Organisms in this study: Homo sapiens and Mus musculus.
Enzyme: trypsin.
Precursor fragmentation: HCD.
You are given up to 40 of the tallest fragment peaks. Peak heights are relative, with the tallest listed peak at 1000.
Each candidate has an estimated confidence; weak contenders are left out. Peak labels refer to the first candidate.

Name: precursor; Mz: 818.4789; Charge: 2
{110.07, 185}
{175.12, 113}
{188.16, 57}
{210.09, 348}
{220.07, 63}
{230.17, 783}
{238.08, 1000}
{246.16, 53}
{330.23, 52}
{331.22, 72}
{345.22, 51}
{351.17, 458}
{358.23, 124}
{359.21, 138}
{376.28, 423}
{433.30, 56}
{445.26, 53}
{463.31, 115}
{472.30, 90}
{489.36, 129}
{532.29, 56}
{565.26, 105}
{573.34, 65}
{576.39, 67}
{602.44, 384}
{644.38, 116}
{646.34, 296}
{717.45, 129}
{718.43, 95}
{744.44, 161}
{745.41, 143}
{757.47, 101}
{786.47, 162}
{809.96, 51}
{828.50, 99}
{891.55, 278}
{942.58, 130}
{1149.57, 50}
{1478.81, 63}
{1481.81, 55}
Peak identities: y1 +K[TMT6plex] at 376.28, y2 +S at 463.31, y3 +L at 576.39, y6 +PAF at 891.55, b1 +[TMT6plex]-Q at 358.23, b2 +S at 445.26, b3 +S at 532.29, b4 +N at 646.34, b5 +V at 745.41, a1 at 330.23, whole tag at 230.17
Candidate: [TMT6plex]-QSSNVPAFLSK[TMT6plex]
Assignment confidence: 99%
PTMs: a TMT 6/10/11-plex tag on the N-terminus and a TMT 6/10/11-plex tag on K11
Share of listed intensity explained: 34%
Cleavages seen: 8 of 10